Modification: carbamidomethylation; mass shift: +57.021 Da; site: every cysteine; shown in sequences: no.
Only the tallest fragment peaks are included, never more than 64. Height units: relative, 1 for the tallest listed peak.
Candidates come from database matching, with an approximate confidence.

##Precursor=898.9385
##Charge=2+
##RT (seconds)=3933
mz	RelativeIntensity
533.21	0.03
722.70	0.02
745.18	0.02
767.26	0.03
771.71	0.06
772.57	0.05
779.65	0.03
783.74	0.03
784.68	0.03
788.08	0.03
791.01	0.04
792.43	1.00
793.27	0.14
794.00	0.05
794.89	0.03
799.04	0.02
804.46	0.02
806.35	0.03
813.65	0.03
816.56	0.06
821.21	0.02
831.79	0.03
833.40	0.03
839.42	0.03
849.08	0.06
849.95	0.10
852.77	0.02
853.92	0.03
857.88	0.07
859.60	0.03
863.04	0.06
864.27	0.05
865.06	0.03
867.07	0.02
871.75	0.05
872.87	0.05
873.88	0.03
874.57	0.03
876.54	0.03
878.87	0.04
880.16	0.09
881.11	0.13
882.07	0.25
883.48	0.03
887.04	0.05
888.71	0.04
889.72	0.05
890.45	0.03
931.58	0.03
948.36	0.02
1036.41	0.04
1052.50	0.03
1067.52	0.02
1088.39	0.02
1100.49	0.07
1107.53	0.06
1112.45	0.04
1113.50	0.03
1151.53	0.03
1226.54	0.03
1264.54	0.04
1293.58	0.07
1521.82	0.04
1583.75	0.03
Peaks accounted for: y9 = 1036.41, y10 = 1107.53, y12 = 1293.58, y14 = 1521.82, b9 = 1052.50, b10 = 1151.53, b11 = 1264.54
ID: FQDLGEAYQVLSDPSK
Estimated probability: 90%
Elemental formula: C80H121N19O28; Calculated mass: 1795.8628 Da; Precursor mass error: -0.2 ppm; Intensity explained: 8%; Bonds covered: 7 of 15; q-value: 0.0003; Residues the ladder does not order: F1-Q2, D3-L4, G5-E6, Y8-Q9, S12-K16

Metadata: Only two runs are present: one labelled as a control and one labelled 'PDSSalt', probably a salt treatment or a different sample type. Enzyme: trypsin. For these spectra the fragmentation method was CID. Expect fragment mass errors of up to 0.5 m/z.